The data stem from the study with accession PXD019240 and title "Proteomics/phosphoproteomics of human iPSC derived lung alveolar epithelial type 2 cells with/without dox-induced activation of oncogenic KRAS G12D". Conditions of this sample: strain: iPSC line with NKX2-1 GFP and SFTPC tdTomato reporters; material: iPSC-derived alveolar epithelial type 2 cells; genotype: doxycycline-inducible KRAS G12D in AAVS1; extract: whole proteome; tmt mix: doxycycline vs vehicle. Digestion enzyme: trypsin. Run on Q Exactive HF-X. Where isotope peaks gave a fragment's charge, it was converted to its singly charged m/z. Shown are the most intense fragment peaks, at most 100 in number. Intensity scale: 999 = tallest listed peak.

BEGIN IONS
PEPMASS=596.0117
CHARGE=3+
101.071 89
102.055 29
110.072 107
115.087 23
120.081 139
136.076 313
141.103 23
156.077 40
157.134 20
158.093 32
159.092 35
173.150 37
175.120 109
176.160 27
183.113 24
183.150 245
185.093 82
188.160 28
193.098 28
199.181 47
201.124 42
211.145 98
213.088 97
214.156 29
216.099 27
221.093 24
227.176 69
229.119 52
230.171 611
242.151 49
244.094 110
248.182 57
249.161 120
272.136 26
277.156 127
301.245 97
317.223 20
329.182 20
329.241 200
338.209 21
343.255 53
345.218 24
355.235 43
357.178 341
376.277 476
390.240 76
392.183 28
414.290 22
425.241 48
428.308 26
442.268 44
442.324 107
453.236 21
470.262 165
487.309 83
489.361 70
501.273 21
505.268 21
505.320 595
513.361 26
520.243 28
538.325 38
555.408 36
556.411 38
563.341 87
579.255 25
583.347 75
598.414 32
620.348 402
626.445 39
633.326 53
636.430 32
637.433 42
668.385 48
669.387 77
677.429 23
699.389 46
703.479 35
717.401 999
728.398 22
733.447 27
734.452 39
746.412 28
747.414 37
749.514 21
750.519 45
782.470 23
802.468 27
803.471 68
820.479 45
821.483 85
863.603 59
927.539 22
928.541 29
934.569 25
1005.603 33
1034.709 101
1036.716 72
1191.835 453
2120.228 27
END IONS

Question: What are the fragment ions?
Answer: 717.401 -> y4+ | 230.171 -> whole tag | 505.320 -> y2+ | 376.277 -> y1+ | 620.348 -> y3+ | 357.178 -> b3+ | 136.076 -> imm Y | 183.150 -> int IP-CO | 470.262 -> b4+ | 277.156 -> int IY | 249.161 -> int IY-CO | 244.094 -> int DQ | 211.145 -> int IP | 213.088 -> int PD | 101.071 -> imm Q | 487.309 -> y2-H2O+ | 185.093 -> int PD-CO | 390.240 -> int LIY | 583.347 -> b5+ | 227.176 -> int LI | 229.119 -> b2+ | 242.151 -> int QL | 199.181 -> int LI-CO | 699.389 -> y4-H2O+ | 442.268 -> a4+ | 355.235 -> int QLI | 201.124 -> a2+ | 214.156 -> int QL-CO | 102.055 -> imm E | 746.412 -> b6+ | 216.099 -> int DQ-CO | 927.539 -> y6+ | 728.398 -> b6-H2O+ | 453.236 -> b4-NH3+ | 329.182 -> a3+

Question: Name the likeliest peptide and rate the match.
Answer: LDQLIYIPLPDEK(tmt)
Confidence in the match: very strong

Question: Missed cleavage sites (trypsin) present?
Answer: No, none.

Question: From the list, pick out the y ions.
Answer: y1, y2, y3, y4 and y6.

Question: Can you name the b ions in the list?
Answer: b2, b3, b4, b5 and b6.

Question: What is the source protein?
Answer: Transitional endoplasmic reticulum ATPase (VCP, P55072), residues 639 to 651.